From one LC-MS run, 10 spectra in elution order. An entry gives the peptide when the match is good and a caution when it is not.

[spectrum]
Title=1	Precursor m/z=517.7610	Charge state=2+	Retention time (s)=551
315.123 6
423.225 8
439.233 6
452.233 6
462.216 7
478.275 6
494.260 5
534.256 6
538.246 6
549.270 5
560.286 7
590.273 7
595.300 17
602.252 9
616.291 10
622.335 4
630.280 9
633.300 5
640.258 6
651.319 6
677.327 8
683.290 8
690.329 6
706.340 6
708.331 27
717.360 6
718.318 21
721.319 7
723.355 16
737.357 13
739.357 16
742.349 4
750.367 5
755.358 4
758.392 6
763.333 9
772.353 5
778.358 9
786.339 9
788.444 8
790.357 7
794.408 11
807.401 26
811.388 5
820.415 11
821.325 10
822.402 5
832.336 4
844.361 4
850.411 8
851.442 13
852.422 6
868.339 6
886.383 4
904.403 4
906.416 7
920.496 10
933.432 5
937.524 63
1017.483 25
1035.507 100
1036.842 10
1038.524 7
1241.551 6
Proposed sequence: unknown

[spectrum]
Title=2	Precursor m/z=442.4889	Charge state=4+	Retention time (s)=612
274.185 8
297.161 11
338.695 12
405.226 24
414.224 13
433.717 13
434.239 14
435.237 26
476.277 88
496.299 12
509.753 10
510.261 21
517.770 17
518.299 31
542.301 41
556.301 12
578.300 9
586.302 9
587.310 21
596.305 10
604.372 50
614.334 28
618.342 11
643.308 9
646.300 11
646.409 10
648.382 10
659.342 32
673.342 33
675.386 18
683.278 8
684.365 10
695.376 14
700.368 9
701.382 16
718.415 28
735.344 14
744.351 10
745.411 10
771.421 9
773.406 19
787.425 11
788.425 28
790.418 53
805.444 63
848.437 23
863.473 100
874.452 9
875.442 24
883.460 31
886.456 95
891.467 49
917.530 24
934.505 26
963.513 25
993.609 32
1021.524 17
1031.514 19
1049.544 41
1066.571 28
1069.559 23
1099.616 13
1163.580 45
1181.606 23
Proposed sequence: RRLSYNTASNKTRLS
ID confidence: probable
Lower-ranked matches: none found
Precursor mass error: -16.0 ppm
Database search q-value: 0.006
From protein: Large ribosomal subunit protein eL34 (RPL34, P49207)
Stretches of unproven order: R1-Y5, T12-S15
Marked peaks: 476.277 [y4] | 604.372 [y5] | 718.415 [y6] | 805.444 [y7] | 338.695 [b5++] | 790.418 [b6] | 891.467 [b7] | 1049.544 [b9] | 1163.580 [b10] | 701.382 [y6-NH3] | 787.425 [y7-H2O] | 788.425 [y7-NH3] | 496.299 [b4-NH3] | 773.406 [b6-NH3] | 874.452 [b7-NH3] | 1031.514 [b9-H2O] | 863.473 [a7]

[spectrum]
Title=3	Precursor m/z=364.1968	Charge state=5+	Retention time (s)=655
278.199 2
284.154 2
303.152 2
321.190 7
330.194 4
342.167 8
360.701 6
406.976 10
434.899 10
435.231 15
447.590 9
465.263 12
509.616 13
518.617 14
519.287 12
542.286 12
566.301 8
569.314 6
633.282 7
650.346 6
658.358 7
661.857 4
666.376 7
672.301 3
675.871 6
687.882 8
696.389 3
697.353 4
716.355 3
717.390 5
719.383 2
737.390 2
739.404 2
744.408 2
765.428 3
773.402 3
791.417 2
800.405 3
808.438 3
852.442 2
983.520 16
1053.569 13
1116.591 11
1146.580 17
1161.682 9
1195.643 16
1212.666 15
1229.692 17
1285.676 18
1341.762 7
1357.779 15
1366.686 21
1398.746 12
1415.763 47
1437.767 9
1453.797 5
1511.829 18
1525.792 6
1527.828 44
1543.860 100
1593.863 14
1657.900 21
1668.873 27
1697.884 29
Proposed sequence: RDGMLKEKTGPKIGGET
ID confidence: unlikely
Lower-ranked matches: none found
Marked peaks: 1357.779 [y13] | 773.402 [y15++] | 1116.591 [b10] | 1341.762 [b12] | 1511.829 [b14] | 1697.884 [b16] | 1527.828 [y15-H2O] | 1195.643 [b11-H2O] | 1437.767 [b13-NH3] | 719.383 [b13-NH3++]

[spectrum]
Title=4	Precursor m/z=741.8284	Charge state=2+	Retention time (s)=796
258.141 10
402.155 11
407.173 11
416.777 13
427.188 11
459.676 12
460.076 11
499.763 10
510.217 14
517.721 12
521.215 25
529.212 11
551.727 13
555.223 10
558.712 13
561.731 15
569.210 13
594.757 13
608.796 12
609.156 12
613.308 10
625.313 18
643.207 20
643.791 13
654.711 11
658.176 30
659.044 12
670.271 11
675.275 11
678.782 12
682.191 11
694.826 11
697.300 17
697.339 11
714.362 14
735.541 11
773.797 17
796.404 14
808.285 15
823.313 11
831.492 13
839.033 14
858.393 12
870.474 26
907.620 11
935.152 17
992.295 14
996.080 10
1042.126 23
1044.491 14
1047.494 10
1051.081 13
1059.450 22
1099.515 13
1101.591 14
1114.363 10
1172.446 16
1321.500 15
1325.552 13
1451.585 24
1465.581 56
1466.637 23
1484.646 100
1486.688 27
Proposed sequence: unknown

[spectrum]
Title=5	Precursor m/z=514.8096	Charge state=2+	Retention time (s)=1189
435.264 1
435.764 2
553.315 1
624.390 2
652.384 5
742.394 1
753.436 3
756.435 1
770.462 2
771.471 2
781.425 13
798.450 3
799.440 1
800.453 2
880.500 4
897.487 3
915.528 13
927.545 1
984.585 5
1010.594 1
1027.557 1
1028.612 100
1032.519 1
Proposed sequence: no reliable match

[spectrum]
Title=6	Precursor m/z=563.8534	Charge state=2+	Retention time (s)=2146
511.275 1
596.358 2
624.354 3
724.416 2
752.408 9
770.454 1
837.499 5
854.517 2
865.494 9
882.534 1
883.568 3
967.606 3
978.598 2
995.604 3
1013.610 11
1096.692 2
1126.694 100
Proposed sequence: unassigned

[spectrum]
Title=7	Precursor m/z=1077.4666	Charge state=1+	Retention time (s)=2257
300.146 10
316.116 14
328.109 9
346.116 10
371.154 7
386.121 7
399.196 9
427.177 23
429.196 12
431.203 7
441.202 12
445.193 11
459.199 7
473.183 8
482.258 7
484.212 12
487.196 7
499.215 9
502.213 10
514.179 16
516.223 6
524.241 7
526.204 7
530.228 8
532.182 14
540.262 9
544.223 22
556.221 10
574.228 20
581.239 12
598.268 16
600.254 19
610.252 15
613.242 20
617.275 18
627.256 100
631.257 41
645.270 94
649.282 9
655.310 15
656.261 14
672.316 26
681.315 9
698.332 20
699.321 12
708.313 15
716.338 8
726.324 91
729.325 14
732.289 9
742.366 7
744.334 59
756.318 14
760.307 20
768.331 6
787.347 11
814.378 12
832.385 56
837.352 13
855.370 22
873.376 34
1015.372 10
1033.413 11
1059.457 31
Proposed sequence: ADIEDTVEW
ID confidence: probable
Lower-ranked matches: none found
Precursor mass error: -6.4 ppm
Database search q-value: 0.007
From protein: F-box/LRR-repeat protein 5 (FBXL5, Q9UKA1)
Stretches of unproven order: A1-E4
Marked peaks: 649.282 [y5] | 429.196 [b4] | 544.223 [b5] | 645.270 [b6] | 744.334 [b7] | 873.376 [b8] | 631.257 [y5-H2O] | 760.307 [y6-H2O] | 526.204 [b5-H2O] | 627.256 [b6-H2O] | 726.324 [b7-H2O] | 855.370 [b8-H2O] | 516.223 [a5] | 617.275 [a6] | 716.338 [a7] | 1059.457 [parent-H2O] | 445.193 [EDTV internal] | 459.199 [IEDT internal] | 473.183 [DIED internal]

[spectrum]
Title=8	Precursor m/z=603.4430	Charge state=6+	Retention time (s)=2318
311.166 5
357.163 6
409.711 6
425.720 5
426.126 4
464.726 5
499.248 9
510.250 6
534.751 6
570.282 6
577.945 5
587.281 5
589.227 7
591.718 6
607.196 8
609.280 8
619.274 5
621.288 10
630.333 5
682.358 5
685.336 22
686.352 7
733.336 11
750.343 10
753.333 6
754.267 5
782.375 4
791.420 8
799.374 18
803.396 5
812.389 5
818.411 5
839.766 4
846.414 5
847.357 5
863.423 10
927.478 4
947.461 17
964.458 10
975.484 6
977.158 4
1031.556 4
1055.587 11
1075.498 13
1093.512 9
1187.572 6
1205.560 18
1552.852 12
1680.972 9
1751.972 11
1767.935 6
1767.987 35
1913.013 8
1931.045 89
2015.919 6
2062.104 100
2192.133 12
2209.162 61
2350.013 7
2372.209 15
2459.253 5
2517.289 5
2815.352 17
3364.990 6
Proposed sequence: no confident match

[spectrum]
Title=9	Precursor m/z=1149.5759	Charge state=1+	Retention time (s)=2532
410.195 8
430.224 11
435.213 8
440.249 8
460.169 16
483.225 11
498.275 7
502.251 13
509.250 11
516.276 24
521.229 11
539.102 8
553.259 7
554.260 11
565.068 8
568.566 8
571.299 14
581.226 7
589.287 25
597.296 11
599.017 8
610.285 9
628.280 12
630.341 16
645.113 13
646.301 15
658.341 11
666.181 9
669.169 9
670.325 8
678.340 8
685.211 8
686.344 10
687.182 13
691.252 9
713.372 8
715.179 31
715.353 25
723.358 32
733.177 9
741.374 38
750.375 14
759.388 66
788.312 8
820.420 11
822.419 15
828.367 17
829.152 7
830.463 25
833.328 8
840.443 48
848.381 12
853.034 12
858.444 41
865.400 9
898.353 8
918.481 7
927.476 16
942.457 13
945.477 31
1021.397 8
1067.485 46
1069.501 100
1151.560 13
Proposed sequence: EVTATSGLVSW
ID confidence: probable
Lower-ranked matches: none found
Precursor mass error: -2.4 ppm
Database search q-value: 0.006
From protein: Leucine-rich repeat and fibronectin type-III domain-containing protein 4 (LRFN4, Q6PJG9)
Stretches of unproven order: E1-T3, A4-T5
Marked peaks: 820.420 [y8] | 502.251 [b5] | 589.287 [b6] | 646.301 [b7] | 759.388 [b8] | 858.444 [b9] | 945.477 [b10] | 630.341 [y6-H2O] | 628.280 [b7-H2O] | 741.374 [b8-H2O] | 840.443 [b9-H2O] | 927.476 [b10-H2O] | 830.463 [a9]

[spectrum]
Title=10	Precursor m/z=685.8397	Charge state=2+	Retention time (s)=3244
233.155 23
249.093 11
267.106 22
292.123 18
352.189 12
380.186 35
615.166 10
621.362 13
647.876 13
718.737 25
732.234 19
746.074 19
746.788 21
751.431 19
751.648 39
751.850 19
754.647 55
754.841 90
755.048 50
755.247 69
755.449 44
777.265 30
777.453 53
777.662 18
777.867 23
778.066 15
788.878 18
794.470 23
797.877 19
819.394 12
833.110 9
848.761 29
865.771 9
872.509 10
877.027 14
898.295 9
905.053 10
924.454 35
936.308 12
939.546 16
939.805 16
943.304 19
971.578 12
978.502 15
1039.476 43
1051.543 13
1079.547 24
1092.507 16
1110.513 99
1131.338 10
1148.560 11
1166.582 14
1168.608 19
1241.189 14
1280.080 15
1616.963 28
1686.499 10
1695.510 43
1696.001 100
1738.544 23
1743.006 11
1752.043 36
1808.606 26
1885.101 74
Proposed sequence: FLADFRDLTSW
ID confidence: probable
Lower-ranked matches: none found
Precursor mass error: -1.3 ppm
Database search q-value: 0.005
From protein: Spectrin alpha chain, non-erythrocytic 1 (SPTAN1, Q13813)
Stretches of unproven order: F1-L2, F5-L8
Marked peaks: 292.123 [y2] | 924.454 [y7] | 1039.476 [y8] | 1110.513 [y9] | 978.502 [b8] | 1079.547 [b9] | 1166.582 [b10] | 380.186 [y6-H2O++] | 1092.507 [y9-H2O] | 1148.560 [b10-H2O] | 1051.543 [a9]

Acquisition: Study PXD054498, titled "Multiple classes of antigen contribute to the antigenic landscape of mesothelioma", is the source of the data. Taxon: Homo sapiens. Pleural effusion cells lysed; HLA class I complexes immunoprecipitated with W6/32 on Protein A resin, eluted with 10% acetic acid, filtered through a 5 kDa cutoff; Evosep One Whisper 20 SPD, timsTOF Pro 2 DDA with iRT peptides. Sample details: material: pleural effusion cells; clinical group: epithelioid malignant pleural mesothelioma; extract: HLA class I peptides (W6/32 immunoprecipitation). The peptides under study were measured in the absence of a protease digestion step. Instrument: Bruker Daltonics timsTOF series.